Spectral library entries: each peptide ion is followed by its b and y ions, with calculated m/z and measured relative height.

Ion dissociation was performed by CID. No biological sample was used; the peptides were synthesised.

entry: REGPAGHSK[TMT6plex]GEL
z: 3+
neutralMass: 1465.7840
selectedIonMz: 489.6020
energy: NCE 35
Mz: [440.2252, 762.4559, 353.1750, 396.6910, 568.2838, 450.2610, 478.7718, 675.4238, 511.2623, 591.3275, 655.8488, 575.3199, 603.8307, 668.3520, 705.3427, 286.1510, 343.1725, 381.7316]
intensity: [1.00, 0.90, 0.79, 0.68, 0.68, 0.47, 0.26, 0.26, 0.21, 0.21, 0.21, 0.11, 0.11, 0.11, 0.11, 0.05, 0.05, 0.05]
ion: ["b4", "y5", "b7++", "b8++", "b6", "y6++", "y7++", "y4", "b5", "y10++", "y11++", "b9++", "b10++", "b11++", "b7", "b2", "b3", "y5++"]

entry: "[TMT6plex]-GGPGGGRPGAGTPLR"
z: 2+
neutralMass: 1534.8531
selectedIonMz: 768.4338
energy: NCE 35
Mz: [681.3780, 1361.7487, 625.3416, 596.8309, 612.3303, 1151.6119, 576.3096, 385.2558, 555.3088, 344.2131, 614.3621, 287.1917, 543.3250, 922.5056, 384.7193, 497.2750, 525.7858, 671.3835, 1050.5642, 461.7564, 462.7723, 498.2874, 993.5427, 441.2659, 486.3035, 624.8359, 924.5374, 1038.5803, 288.2030, 491.2831, 548.3045, 981.5588]
intensity: [1.00, 0.72, 0.30, 0.28, 0.28, 0.28, 0.26, 0.22, 0.22, 0.20, 0.17, 0.11, 0.11, 0.11, 0.09, 0.09, 0.09, 0.09, 0.09, 0.07, 0.07, 0.07, 0.07, 0.04, 0.04, 0.04, 0.04, 0.04, 0.02, 0.02, 0.02, 0.02]
ion: ["b14++", "b14", "y14++", "y13++", "b6", "b12", "b12++", "y3", "b5", "b2", "y6", "b1", "y5", "b9", "b7++", "b10++", "b11++", "y7", "b11", "b9++", "y9++", "b4", "b10", "b3", "y4", "b13++", "y9", "y11", "y2", "y10++", "y12++", "y10"]

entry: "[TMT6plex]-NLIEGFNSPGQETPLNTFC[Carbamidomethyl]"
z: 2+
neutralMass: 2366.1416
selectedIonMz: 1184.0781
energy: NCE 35
Mz: [1104.5887, 1263.5674, 1166.5146, 751.3444, 1616.8118, 1017.5566, 852.3920, 1515.7640, 699.4238, 903.5137, 1350.5995, 570.3813, 1826.9486, 1464.6423, 756.4453, 1386.7214, 981.4346, 1668.7323, 1797.7748, 541.2075, 1940.9916, 1109.4932, 457.2972, 427.1646, 1258.6630, 344.2131, 1611.7108]
intensity: [1.00, 0.76, 0.67, 0.61, 0.61, 0.44, 0.32, 0.26, 0.25, 0.22, 0.21, 0.17, 0.15, 0.14, 0.13, 0.13, 0.09, 0.08, 0.08, 0.06, 0.06, 0.05, 0.04, 0.03, 0.03, 0.02, 0.02]
ion: ["b8", "y11", "y10", "y6", "b13", "b7", "y7", "b12", "b4", "b6", "y12", "b3", "b15", "y13", "b5", "b11", "y8", "y15", "y16", "y4", "b16", "y9", "b2", "y3", "b10", "b1", "y14"]

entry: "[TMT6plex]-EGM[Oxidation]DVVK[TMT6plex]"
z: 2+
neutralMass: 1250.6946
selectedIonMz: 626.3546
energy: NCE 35
Mz: [574.4125, 678.2966, 376.2757, 359.2128, 475.3441, 876.4334, 893.4964, 689.4395, 777.3651, 416.2343, 563.2697, 836.4749]
intensity: [1.00, 0.49, 0.36, 0.22, 0.21, 0.15, 0.14, 0.13, 0.10, 0.07, 0.05, 0.02]
ion: ["y3", "b4", "y1", "b1", "y2", "b6", "y6", "y4", "b5", "b2", "b3", "y5"]

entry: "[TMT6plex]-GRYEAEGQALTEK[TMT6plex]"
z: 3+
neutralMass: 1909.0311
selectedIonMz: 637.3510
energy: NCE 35
Mz: [596.3014, 606.3561, 560.7828, 468.2429, 505.3183, 652.8434, 719.4501, 376.2757, 767.8886, 790.4872, 703.3673, 975.5672, 368.2030, 496.7536, 588.3271, 1191.5956, 459.7765, 488.2873, 918.5458, 403.7216, 1120.5585, 1175.6470, 303.6817, 935.4784, 992.4999, 395.7472, 735.3987, 1304.6896, 222.1500, 443.2928, 552.8085, 806.4358, 1104.6099, 253.1628, 360.2287, 734.3801]
intensity: [1.00, 0.99, 0.93, 0.50, 0.45, 0.42, 0.38, 0.33, 0.26, 0.26, 0.20, 0.20, 0.15, 0.09, 0.07, 0.07, 0.06, 0.06, 0.06, 0.05, 0.05, 0.05, 0.04, 0.04, 0.04, 0.03, 0.03, 0.03, 0.02, 0.02, 0.02, 0.02, 0.02, 0.01, 0.01, 0.01]
ion: ["b9++", "b3", "b8++", "b6++", "y2", "b10++", "y4", "y1", "b12++", "y5", "b11++", "y7", "b4++", "b7++", "y9++", "b9", "y6++", "y7++", "y6", "b5++", "b8", "y9", "b3++", "b6", "b7", "y5++", "b4", "y10", "b2++", "b2", "y8++", "b5", "y8", "y2++", "y4++", "y11++"]

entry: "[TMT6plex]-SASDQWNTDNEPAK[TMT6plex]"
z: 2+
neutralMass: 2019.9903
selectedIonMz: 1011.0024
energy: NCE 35
Mz: [590.2983, 544.3656, 787.4511, 1234.5537, 1477.6393, 1431.7065, 376.2757, 718.3569, 1117.5687, 904.4362, 1303.6479, 902.4781, 1348.5967, 475.2714, 673.4082, 1018.4791, 1119.5269, 1645.7291, 388.2393, 447.3128, 1003.5258, 1546.7335, 1633.7655, 317.2022, 1704.8026, 716.3569, 1574.6920]
intensity: [1.00, 0.94, 0.85, 0.77, 0.53, 0.30, 0.26, 0.25, 0.25, 0.20, 0.15, 0.14, 0.12, 0.09, 0.09, 0.09, 0.08, 0.07, 0.06, 0.06, 0.06, 0.05, 0.05, 0.04, 0.03, 0.01, 0.01]
ion: ["b4", "y3", "y5", "b9", "b11", "y10", "y1", "b5", "y8", "b6", "y9", "y6", "b10", "b3", "y4", "b7", "b8", "b13", "b2", "y2", "y7", "y11", "y12", "b1", "y13", "y10++", "b12"]

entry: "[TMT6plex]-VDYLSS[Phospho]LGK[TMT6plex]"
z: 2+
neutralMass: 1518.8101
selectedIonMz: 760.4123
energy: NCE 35
Mz: [720.4130, 444.2656, 546.3813, 376.2757, 1076.5591, 433.2972, 607.3289, 807.4450, 1144.5488, 329.2386, 1191.5859, 913.4957, 800.4117, 457.2515, 538.7831, 596.2966, 400.7095]
intensity: [1.00, 0.48, 0.31, 0.22, 0.21, 0.15, 0.11, 0.09, 0.09, 0.07, 0.05, 0.04, 0.03, 0.02, 0.02, 0.02, 0.01]
ion: ["b4", "b2", "y3", "y1", "y7", "y2", "b3", "b5", "b8", "b1", "y8", "y6", "y5", "y6++", "y7++", "y8++", "y5++"]

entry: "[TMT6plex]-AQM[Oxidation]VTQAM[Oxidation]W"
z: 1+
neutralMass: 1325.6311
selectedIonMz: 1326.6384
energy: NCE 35
Mz: [975.5131, 1122.5485, 904.4760, 675.3697, 776.4174, 576.3013, 429.2659, 1026.4384, 898.3798, 751.3444, 652.2759]
intensity: [1.00, 0.80, 0.64, 0.27, 0.19, 0.13, 0.10, 0.04, 0.03, 0.02, 0.01]
ion: ["b7", "b8", "b6", "b4", "b5", "b3", "b2", "y8", "y7", "y6", "y5"]

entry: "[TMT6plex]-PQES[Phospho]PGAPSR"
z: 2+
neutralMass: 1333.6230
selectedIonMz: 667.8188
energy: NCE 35
Mz: [584.3242, 359.2037, 976.4338, 430.2408, 751.3225, 376.1604, 455.2816, 905.3967, 1160.5187, 880.3560, 487.2623, 504.7109, 292.6612, 440.6817, 1008.4146]
intensity: [1.00, 0.22, 0.21, 0.08, 0.05, 0.04, 0.04, 0.04, 0.04, 0.03, 0.02, 0.02, 0.01, 0.01, 0.01]
ion: ["b3", "y3", "b7", "y4", "b4", "y7++", "b2", "b6", "b9", "y8", "y5", "y9++", "y6++", "y8++", "y9"]

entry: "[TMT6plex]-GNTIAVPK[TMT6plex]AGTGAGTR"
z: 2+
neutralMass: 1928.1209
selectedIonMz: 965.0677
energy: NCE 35
Mz: [1144.6636, 785.4719, 686.4034, 1314.7692, 615.3663, 1243.7321, 502.2823, 878.0119, 1427.8531, 1755.0165, 572.8354, 690.3529, 1239.7825, 401.2346, 619.3158, 622.3696, 1310.8197, 1528.9009, 714.4302, 764.9540, 798.9773, 821.9755, 620.3949, 655.9135, 657.8882, 684.4242, 734.9481, 827.4880, 882.5247, 1047.6108, 1367.8411, 1468.8888, 1596.9474, 1642.9437, 287.1917, 333.1881, 461.2467, 562.2944]
intensity: [1.00, 0.59, 0.51, 0.30, 0.20, 0.19, 0.13, 0.13, 0.09, 0.08, 0.06, 0.06, 0.06, 0.04, 0.04, 0.04, 0.04, 0.04, 0.03, 0.03, 0.03, 0.03, 0.02, 0.02, 0.02, 0.02, 0.02, 0.02, 0.02, 0.02, 0.02, 0.02, 0.02, 0.02, 0.01, 0.01, 0.01, 0.01]
ion: ["y10", "b6", "b5", "y12", "b4", "y11", "b3", "b15++", "y13", "b15", "y10++", "y8", "b8", "b2", "y7", "y11++", "b9", "y14", "y13++", "y14++", "b13++", "y15++", "b8++", "b9++", "y12++", "b10++", "b11++", "b14++", "b7", "y9", "b10", "b11", "b13", "y15", "b1", "y3", "y5", "y6"]